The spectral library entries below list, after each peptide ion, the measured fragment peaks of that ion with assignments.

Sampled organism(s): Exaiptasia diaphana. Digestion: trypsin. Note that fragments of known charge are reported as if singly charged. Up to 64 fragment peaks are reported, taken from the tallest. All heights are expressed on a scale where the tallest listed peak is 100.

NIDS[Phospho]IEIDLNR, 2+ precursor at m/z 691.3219
m/z: 112.05 Int.: 24
m/z: 126.03 Int.: 10
m/z: 134.98 Int.: 6
m/z: 135.64 Int.: 8
m/z: 136.06 Int.: 17
m/z: 152.06 Int.: 16
m/z: 157.40 Int.: 7
m/z: 200.14 Int.: 76 "a2"
m/z: 201.05 Int.: 13
m/z: 211.14 Int.: 8
m/z: 228.13 Int.: 21 "b2"
m/z: 402.25 Int.: 16 "y3"
m/z: 412.19 Int.: 13 "b4-H3PO4"
m/z: 517.26 Int.: 13 "y4"
m/z: 525.27 Int.: 10 "b5-H3PO4"
m/z: 630.36 Int.: 16 "y5"
m/z: 759.40 Int.: 27 "y6"
m/z: 1056.53 Int.: 100 "y9-H3PO4"
Conf.: firm

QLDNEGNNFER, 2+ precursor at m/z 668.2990
m/z: 110.07 Int.: 11
m/z: 112.05 Int.: 8
m/z: 112.09 Int.: 3 "imm R-NH3"
m/z: 120.08 Int.: 4 "imm F"
m/z: 126.06 Int.: 4
m/z: 127.04 Int.: 3
m/z: 127.09 Int.: 3
m/z: 129.07 Int.: 13
m/z: 129.10 Int.: 19
m/z: 136.06 Int.: 5
m/z: 138.06 Int.: 10
m/z: 141.07 Int.: 4
m/z: 143.08 Int.: 3
m/z: 145.05 Int.: 2
m/z: 145.10 Int.: 5
m/z: 152.06 Int.: 3
m/z: 155.08 Int.: 5
m/z: 168.07 Int.: 4
m/z: 169.13 Int.: 3
m/z: 171.08 Int.: 4
m/z: 175.12 Int.: 50 "y1"
m/z: 185.06 Int.: 5
m/z: 186.08 Int.: 3
m/z: 196.14 Int.: 48
m/z: 197.13 Int.: 60
m/z: 212.07 Int.: 3
m/z: 214.16 Int.: 26 "a2"
m/z: 224.14 Int.: 20 "b2-H2O"
m/z: 225.12 Int.: 16 "b2-NH3"
m/z: 226.08 Int.: 3
m/z: 230.08 Int.: 9 "int. DN"
m/z: 242.15 Int.: 3 "b2"
m/z: 269.13 Int.: 3
m/z: 287.13 Int.: 3 "y2-NH3"
m/z: 304.16 Int.: 13 "y2"
m/z: 339.17 Int.: 14 "b3-H2O"
m/z: 340.15 Int.: 7 "b3-NH3"
m/z: 359.03 Int.: 12
m/z: 391.16 Int.: 3 "int. NFE"
m/z: 409.17 Int.: 11
m/z: 434.20 Int.: 4 "y3-NH3"
m/z: 437.17 Int.: 2
m/z: 451.23 Int.: 10 "y3"
m/z: 454.19 Int.: 5 "b4-NH3"
m/z: 565.27 Int.: 14 "y4"
m/z: 583.24 Int.: 5 "b5-NH3"
m/z: 650.78 Int.: 4
m/z: 662.29 Int.: 5 "y5-NH3"
m/z: 679.31 Int.: 18 "y5"
m/z: 681.87 Int.: 3
m/z: 719.31 Int.: 7 "y6-NH3"
m/z: 736.34 Int.: 100 "y6"
m/z: 847.37 Int.: 15 "y7-H2O"
m/z: 848.36 Int.: 4
m/z: 865.38 Int.: 34 "y7"
m/z: 888.45 Int.: 11
m/z: 946.37 Int.: 3
m/z: 962.40 Int.: 5 "y8-NH3"
m/z: 979.43 Int.: 45 "y8"
m/z: 1077.42 Int.: 20 "y9-NH3"
m/z: 1094.45 Int.: 89 "y9"
m/z: 1105.41 Int.: 3
m/z: 1207.54 Int.: 11 "y10"
m/z: 1317.58 Int.: 29
Conf.: firm

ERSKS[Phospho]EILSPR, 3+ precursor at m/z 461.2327
m/z: 102.05 Int.: 2 "a1"
m/z: 112.05 Int.: 6
m/z: 129.10 Int.: 11
m/z: 136.06 Int.: 7
m/z: 147.08 Int.: 2
m/z: 147.11 Int.: 4
m/z: 152.06 Int.: 2
m/z: 167.06 Int.: 4
m/z: 171.08 Int.: 5
m/z: 175.12 Int.: 7 "y1"
m/z: 187.11 Int.: 2
m/z: 199.07 Int.: 7
m/z: 201.12 Int.: 2 "int. LS"
m/z: 203.10 Int.: 2
m/z: 217.08 Int.: 2
m/z: 225.04 Int.: 2
m/z: 227.18 Int.: 2 "int. IL"
m/z: 229.15 Int.: 4
m/z: 239.10 Int.: 2
m/z: 242.14 Int.: 2 "b4-H2O++"
m/z: 244.13 Int.: 7
m/z: 244.17 Int.: 2
m/z: 255.14 Int.: 5 "y2-NH3"
m/z: 272.17 Int.: 10 "y2"
m/z: 276.65 Int.: 4
m/z: 284.16 Int.: 5
m/z: 312.16 Int.: 10
m/z: 327.17 Int.: 2
m/z: 332.16 Int.: 5
m/z: 355.07 Int.: 2
m/z: 356.35 Int.: 6
m/z: 359.03 Int.: 19
m/z: 359.20 Int.: 48 "y3"
m/z: 392.22 Int.: 12 "y7-H3PO4++"
m/z: 412.67 Int.: 6
m/z: 429.09 Int.: 14
m/z: 445.12 Int.: 4
m/z: 449.56 Int.: 2
m/z: 454.28 Int.: 2 "y4-H2O"
m/z: 472.29 Int.: 100 "y4"
m/z: 483.27 Int.: 9 "b4-H2O"
m/z: 501.28 Int.: 61 "b4"
m/z: 548.77 Int.: 2 "y9++"
m/z: 570.30 Int.: 7 "b5-H3PO4"
m/z: 585.37 Int.: 23 "y5"
m/z: 671.35 Int.: 3
m/z: 681.33 Int.: 14
m/z: 699.34 Int.: 32 "b6-H3PO4"
m/z: 714.42 Int.: 6 "y6"
m/z: 727.29 Int.: 2
m/z: 766.42 Int.: 10
m/z: 783.44 Int.: 5 "y7-H3PO4"
m/z: 784.43 Int.: 34
m/z: 794.42 Int.: 6
m/z: 812.43 Int.: 18 "b7-H3PO4"
m/z: 864.39 Int.: 13
m/z: 882.41 Int.: 15
m/z: 897.51 Int.: 11
m/z: 1265.70 Int.: 33
m/z: 1283.71 Int.: 99
m/z: 1284.65 Int.: 6
m/z: 1301.72 Int.: 6
m/z: 1363.67 Int.: 33
m/z: 1381.68 Int.: 37 "parent"
Conf.: good
Runners-up: ERS[Phospho]KSEILSPR (speculative)

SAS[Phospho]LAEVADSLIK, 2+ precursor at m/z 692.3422
m/z: 112.05 Int.: 7
m/z: 124.60 Int.: 4
m/z: 136.06 Int.: 10
m/z: 147.11 Int.: 8 "y1"
m/z: 159.08 Int.: 12 "b2"
m/z: 176.36 Int.: 5
m/z: 228.10 Int.: 13 "b3-H3PO4"
m/z: 252.06 Int.: 8
m/z: 254.15 Int.: 14
m/z: 313.19 Int.: 26
m/z: 341.18 Int.: 17 "b4-H3PO4"
m/z: 412.22 Int.: 17 "b5-H3PO4"
m/z: 541.27 Int.: 12
m/z: 564.32 Int.: 14 "y11-H3PO4++"
m/z: 564.82 Int.: 17
m/z: 646.38 Int.: 39 "y6"
m/z: 745.45 Int.: 42 "y7"
m/z: 874.49 Int.: 70 "y8"
m/z: 945.53 Int.: 100 "y9"
Conf.: firm